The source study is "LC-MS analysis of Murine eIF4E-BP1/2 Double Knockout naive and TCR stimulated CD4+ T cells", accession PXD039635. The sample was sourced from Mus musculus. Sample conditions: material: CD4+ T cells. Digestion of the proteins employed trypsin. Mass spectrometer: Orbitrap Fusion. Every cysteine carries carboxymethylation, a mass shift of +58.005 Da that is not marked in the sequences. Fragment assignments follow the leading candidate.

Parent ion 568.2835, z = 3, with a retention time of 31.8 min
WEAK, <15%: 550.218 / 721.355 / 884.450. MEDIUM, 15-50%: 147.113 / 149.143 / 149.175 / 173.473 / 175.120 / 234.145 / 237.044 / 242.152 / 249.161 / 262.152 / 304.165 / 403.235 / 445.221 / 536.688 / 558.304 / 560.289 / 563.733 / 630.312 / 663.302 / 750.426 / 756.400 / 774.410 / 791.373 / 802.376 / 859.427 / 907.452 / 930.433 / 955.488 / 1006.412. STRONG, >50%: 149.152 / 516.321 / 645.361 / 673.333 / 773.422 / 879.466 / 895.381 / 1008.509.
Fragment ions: 175.120 [y1 +R], 304.165 [y2 +E], 403.235 [y3 +V], 516.321 [y4 +L], 645.361 [y5 +E], 773.422 [y6 +Q], 445.221 [b4], 558.304 [b5 +L], 673.333 [b6 +D], 802.376 [b7 +E], 930.433 [b8 +Q], 756.400 [y6-NH3], 884.450 [y7-NH3], 721.355 [y12-H2O^2]
Candidate peptides:
1) RSSNLDEQQELVER, firm, 99%
Modified residues: none | Chemical formula: C68H115N23O28 | Bonds covered: 10 of 13 | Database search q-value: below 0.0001 | Order taken from the database: R1-N4